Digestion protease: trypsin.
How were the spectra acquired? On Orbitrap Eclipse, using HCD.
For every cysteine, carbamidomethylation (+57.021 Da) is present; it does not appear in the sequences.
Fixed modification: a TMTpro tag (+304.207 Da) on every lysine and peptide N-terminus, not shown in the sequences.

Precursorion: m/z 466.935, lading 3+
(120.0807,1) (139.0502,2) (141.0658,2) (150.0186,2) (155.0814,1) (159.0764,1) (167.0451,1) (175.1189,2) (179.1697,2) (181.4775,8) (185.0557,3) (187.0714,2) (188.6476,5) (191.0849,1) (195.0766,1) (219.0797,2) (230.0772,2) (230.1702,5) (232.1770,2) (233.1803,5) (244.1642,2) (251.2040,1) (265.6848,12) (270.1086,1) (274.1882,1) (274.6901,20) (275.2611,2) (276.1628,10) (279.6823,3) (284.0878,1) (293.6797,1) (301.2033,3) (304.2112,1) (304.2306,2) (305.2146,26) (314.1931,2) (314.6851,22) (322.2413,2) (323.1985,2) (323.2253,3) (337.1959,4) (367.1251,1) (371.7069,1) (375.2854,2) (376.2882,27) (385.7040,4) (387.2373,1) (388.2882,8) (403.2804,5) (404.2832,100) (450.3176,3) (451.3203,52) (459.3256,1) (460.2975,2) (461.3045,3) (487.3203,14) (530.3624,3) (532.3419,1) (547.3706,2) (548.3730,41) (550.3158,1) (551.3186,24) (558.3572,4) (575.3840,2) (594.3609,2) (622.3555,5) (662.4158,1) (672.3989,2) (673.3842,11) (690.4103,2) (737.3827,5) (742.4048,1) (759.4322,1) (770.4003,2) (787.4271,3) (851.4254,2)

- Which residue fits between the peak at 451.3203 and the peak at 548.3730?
  Spacing 97.0527 -> proline (P), residue mass 97.0528.

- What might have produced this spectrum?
  VM(+15.99)ADNPK
Posterior probability: 0.99
Next best: none

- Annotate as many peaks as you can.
  internal-AD-CO at 159.0764, internal-AD at 187.0714, internal-M(+15.99)A-CO at 191.0849, internal-M(+15.99)A at 219.0797, internal-DN at 230.0772, y2++ at 274.6901, intact tag at 305.2146, y3-NH3++ at 323.1985, a1+ at 376.2882, b1+ at 404.2832, y1+ at 451.3203, b2-CH4SO+ at 487.3203, y2-H2O+ at 530.3624, y2+ at 548.3730, b2+ at 551.3186, b3-CH4SO+ at 558.3572, a3+ at 594.3609, b3+ at 622.3555, y3+ at 662.4158, b4-CH4SO+ at 673.3842, b4+ at 737.3827, y4-H2O+ at 759.4322, b5-CH4SO+ at 787.4271, b5+ at 851.4254

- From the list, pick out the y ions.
  y1, y2 and y3.

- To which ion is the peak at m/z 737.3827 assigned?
  The peak at m/z 737.3827 is the ion b4+, which here means the first 4 residues (VMAD), charge 1+.